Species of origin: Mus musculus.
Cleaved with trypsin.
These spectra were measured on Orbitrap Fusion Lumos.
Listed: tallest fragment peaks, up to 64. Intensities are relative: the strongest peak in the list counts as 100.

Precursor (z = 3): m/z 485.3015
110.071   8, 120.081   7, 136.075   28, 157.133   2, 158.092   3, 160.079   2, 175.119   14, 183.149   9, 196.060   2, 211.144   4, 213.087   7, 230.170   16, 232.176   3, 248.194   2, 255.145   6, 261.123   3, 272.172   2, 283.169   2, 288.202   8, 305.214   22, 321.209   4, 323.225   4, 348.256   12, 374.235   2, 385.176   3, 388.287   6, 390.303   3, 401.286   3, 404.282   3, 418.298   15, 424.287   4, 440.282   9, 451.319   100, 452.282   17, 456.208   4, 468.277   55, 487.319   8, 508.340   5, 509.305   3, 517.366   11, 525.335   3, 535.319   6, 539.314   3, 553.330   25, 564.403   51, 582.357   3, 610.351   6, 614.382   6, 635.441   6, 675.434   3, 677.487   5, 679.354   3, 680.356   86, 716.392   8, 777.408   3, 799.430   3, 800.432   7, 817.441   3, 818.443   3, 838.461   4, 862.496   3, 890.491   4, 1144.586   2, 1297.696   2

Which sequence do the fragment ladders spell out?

With a charge of 3+, the precursor at m/z 485.3015 amounts to 1452.883 Da as a neutral molecule.

y-ion series, C-terminus onward, starting at 19.018 (water plus a proton):
y1 451.319: +432.301 = K(+304.21)
y2 564.403: +113.084 = L/I
y3 677.487: +113.084 = L/I
From the last y ion to the whole peptide (MH+): 776.40 = an unassigned stretch

b ladder, starting at 1.007 for a proton, read from the N-terminus:
b1 468.277: +467.270 = Y with the terminal +304.21
b3 680.356: +212.079 = a mass that would fit D + P
b4 777.408: +97.052 = P
b5 890.491: +113.083 = L/I
Spacing between the final b ion and MH+ minus water: 545.39 = a mass that would fit K(+304.21) + L/I

Sequence with mass gaps: [TMTpro]-Y<212.079>PLLK[TMTpro]. Each L may be isoleucine.

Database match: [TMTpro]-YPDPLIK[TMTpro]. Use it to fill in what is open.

The gap of 212.079 is PD, calculated 212.080.
Whole peptide: calculated 1452.884 Da, measured 1452.883.

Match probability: 0.98
Interpreted peaks:
- y1, 451.319
- y2, 564.403
- y3, 677.487
- b1, 468.277
- b3, 680.356
- b4, 777.408
- b5, 890.491
- a1, 440.282
- a5, 862.496
- PL-CO internal, 183.149
- PL internal, 211.144
- PD internal, 213.087
- Y immonium, 136.075
- intact tag, 305.214